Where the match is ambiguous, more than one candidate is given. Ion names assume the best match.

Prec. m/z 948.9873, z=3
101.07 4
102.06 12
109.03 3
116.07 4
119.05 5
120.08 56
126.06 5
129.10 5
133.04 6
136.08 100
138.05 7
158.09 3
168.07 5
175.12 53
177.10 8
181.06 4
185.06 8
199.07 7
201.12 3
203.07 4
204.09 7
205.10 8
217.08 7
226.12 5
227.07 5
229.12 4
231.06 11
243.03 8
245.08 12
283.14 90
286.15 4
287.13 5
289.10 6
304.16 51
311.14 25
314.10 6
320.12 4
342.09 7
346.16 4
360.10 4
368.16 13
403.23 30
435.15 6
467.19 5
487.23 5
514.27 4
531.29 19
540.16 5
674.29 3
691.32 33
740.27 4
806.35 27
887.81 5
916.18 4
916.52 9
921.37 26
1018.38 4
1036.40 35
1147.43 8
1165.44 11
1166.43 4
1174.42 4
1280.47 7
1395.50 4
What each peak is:
175.12  y1+
304.16  y2+
403.23  y3+
531.29  y4+
691.32  y5+
346.16  y5++
806.35  y6+
921.37  y7+
1036.40  y8+
1165.44  y9+
1280.47  y10+
1395.50  y11+
311.14  b2+
368.16  b3+
158.09  y1-NH3+
286.15  y2-H2O+
287.13  y2-NH3+
674.29  y5-NH3+
1018.38  y8-H2O+
1147.43  y9-H2O+
283.14  a2+
177.10  FG-CO internal
201.12  DL-CO internal
203.07  DD-CO internal
205.10  FG internal
217.08  ED-CO internal
227.07  ED-H2O internal
229.12  DL internal
231.06  DD internal
245.08  ED internal
289.10  C[Carbamidomethyl]Q internal
320.12  GFD internal
342.09  EDD-H2O internal
360.10  EDD internal
435.15  GFDD internal
467.19  FGFD internal
101.07  imm(Q)
102.06  imm(E)
120.08  imm(F)
133.04  imm(C(cam))
136.08  imm(Y)
Assignment: YFGFDDLS[Phospho]ES[Phospho]EDDEDDDC[Carbamidomethyl]QVER
Chance of being right: 0.99
Molecular formula: C110H155N27O56P2S | Calculated mass: 2843.9307 Da | Error: +3.3 ppm | Explained intensity: 86% | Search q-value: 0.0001 | Taxon: Homo sapiens | Precursor neutral mass: 2843.940 Da | Order not fixed by the main ion series: Y1-F2, F4-E11

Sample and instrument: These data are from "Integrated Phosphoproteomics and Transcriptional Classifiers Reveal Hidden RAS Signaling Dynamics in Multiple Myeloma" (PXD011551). The analysed material came from Homo sapiens. Recorded for this sample: health: multiple myeloma; strain: AMO-1; extract: phosphopeptide enrichment (Fe3+-IMAC). Protease for the digest: trypsin. Precursors were fragmented using HCD; instrument: Q Exactive Plus.